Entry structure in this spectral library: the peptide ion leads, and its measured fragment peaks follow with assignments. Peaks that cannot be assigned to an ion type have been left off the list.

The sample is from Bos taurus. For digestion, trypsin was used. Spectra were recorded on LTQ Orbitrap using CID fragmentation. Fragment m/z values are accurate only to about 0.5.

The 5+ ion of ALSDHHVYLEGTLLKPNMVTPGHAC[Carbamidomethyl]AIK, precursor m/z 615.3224
427.4 85 y8^2+
462.5 58 b8^2+
491.4 12 y4
562.5 18 y5
583.4 45 b10^2+
584.1 65 y16^3+
661.3 24 b6
662.6 14 b12^2+
679.9 39 y19^3+
762.6 21 y14^2+
772.0 46 y21^3+
775.4 13 b14^2+
853.5 100 y8
854.5 46 y8 isotope
923.5 20 b8
954.4 53 y9
955.3 16 y9 isotope
1019.2 23 y19^2+
Posterior probability: 99%